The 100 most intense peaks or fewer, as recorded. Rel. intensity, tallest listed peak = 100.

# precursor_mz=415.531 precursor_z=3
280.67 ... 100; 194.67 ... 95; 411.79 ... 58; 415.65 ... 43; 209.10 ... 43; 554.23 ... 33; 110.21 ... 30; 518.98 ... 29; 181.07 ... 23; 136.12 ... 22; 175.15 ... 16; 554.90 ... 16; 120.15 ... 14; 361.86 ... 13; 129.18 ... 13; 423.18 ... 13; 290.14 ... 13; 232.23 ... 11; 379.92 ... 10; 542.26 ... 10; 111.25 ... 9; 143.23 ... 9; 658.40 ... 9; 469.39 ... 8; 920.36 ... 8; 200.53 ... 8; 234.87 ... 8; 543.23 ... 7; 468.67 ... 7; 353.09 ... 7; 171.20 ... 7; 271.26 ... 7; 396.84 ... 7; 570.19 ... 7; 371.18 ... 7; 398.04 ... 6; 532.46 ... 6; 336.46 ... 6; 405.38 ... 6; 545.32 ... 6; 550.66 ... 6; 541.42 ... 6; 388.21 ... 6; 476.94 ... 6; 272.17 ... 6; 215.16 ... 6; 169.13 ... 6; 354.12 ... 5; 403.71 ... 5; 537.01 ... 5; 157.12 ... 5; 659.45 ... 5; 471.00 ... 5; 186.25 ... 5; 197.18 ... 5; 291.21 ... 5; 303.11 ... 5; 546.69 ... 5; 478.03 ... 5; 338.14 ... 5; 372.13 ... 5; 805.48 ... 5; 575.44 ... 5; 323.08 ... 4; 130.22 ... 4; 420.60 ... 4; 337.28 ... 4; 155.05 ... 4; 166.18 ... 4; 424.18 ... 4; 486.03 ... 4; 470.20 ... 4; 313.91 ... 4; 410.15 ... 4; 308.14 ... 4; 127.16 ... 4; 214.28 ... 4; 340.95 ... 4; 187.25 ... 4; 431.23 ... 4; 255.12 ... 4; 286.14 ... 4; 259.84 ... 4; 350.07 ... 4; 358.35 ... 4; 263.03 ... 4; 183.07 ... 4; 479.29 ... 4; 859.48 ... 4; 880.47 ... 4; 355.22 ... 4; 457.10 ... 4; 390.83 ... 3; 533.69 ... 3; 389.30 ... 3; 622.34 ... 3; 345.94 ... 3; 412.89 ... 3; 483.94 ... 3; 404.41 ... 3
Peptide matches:
* HAVDFDGDGRR | very strong, 99%
PTMs: none
Molecular formula: C51H77N19O18
Calculated mass: 1243.5694 Da
Share of listed intensity explained: 51%
Precursor neutral mass: 1243.571 Da
Residues the ladder does not order: G7-D8, G9-R10
Fragment assignments:
110.21	immonium H
120.15	immonium F
175.15	y1
181.07	a2
194.67	y3^2
209.10	b2
280.67	y5^2
290.14	b3-H2O
308.14	b3
388.21	y3
411.79	y7^2
423.18	b4
424.18	b4 isotope
469.39	y8^2
518.98	y9^2
542.26	y5-H2O or a5
554.23	y10^2
570.19	b5
920.36	y8-NH3

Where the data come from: Species of origin: Methylorubrum extorquens PA1. Sample conditions: strain: PA1; material: bacterial cells. Proteolysis was carried out with trypsin. Precursors were fragmented using HCD; instrument: Orbitrap Fusion. The fragment scans are low resolution (about ±0.5 m/z).